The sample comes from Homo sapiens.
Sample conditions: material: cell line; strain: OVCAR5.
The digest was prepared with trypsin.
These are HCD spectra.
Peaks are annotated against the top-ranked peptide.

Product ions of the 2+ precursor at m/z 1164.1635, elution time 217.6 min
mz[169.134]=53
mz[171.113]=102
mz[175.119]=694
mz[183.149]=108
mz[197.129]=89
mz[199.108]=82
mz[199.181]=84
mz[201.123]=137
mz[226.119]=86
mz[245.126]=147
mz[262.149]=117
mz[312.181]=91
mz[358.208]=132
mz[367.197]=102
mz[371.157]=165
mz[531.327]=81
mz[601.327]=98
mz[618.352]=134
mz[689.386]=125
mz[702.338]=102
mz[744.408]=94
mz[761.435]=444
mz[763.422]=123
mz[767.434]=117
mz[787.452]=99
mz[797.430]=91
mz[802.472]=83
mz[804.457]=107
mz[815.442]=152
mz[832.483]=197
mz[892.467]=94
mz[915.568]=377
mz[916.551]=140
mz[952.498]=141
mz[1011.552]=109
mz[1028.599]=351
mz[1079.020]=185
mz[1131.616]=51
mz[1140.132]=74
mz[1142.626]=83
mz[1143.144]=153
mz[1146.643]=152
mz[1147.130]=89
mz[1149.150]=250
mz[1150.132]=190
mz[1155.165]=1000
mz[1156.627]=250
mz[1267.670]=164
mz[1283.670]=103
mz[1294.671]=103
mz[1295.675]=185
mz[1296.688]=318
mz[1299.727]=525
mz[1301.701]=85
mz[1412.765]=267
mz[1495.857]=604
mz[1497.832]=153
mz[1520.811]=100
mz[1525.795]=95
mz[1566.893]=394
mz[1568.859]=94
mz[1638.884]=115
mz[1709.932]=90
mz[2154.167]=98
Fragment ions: p-H2O^2+ (1155.165), y1 (175.119), y15 (1495.857), y13 (1299.727), b7 (761.435), y16 (1566.893), y9 (915.568), b10 (1028.599), b14 (1412.765), b8 (832.483), b8-NH3 (815.442), y2-NH3 (245.126), b2 (201.123), y6 (618.352), y3-NH3 (358.208), y7 (689.386), b15^2+ (763.422), y2 (262.149), b10-NH3 (1011.552), internal GL (171.113), y6-NH3 (601.327), b7-NH3 (744.408), b17 (1709.932), internal PV (197.129), y8 (802.472), y5 (531.327), internal PV-CO (169.134), y11 (1131.616)
Plausible peptides:
  LSFSGLRAPVPASELLASGVLSR (99%)
Modified residues: none; Precursor error: +5.0 ppm; Share of listed intensity explained: 59%; Taxon: Homo sapiens; Residues whose order the peaks leave open: L1-S2, F3-R7, P9-V10, P11-A12, S13-E14, G19-L21